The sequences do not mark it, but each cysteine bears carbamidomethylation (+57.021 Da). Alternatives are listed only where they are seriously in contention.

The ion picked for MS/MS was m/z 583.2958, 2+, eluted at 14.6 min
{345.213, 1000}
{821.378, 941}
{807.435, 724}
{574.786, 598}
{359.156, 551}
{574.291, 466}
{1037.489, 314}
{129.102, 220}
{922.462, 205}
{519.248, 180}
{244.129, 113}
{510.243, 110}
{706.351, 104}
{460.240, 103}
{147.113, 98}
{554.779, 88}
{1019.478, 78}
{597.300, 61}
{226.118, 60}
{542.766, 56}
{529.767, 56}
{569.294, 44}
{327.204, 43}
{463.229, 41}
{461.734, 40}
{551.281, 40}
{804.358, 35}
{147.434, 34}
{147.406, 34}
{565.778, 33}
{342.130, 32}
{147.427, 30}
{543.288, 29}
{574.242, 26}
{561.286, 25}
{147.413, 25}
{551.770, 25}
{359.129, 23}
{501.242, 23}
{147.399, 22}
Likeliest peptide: KDDPLHDPTK, probability 0.99
Molecular formula: C50H80N14O18
Calculated mass: 1164.5775 Da
Precursor error: -0.4 ppm
Neutral mass: 1164.577 Da
Peak identities:
{345.213, 1000} = y3
{821.378, 941} = b7
{807.435, 724} = y7
{574.786, 598} = precursor-NH3++
{359.156, 551} = b3
{574.291, 466} = precursor-H2O++
{1037.489, 314} = y9
{129.102, 220} = y1-H2O
{922.462, 205} = y8
{519.248, 180} = y9++
{244.129, 113} = b2
{510.243, 110} = b9++
{706.351, 104} = b6
{460.240, 103} = y4
{147.113, 98} = y1
{554.779, 88} = n/a
{1019.478, 78} = b9
{597.300, 61} = y5
{226.118, 60} = b2-H2O
{542.766, 56} = n/a
{529.767, 56} = n/a
{569.294, 44} = b5
{327.204, 43} = y3-H2O
{463.229, 41} = internal-DPLH
{461.734, 40} = y8++
{551.281, 40} = b5-H2O
{804.358, 35} = b7-NH3
{147.434, 34} = n/a
{147.406, 34} = n/a
{565.778, 33} = n/a
{342.130, 32} = b3-NH3
{147.427, 30} = n/a
{543.288, 29} = n/a
{574.242, 26} = n/a
{561.286, 25} = n/a
{147.413, 25} = n/a
{551.770, 25} = n/a
{359.129, 23} = n/a
{501.242, 23} = b9-H2O++
{147.399, 22} = n/a

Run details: The sample: run type: standard. Fragmentation: HCD. Source: synthetic peptides.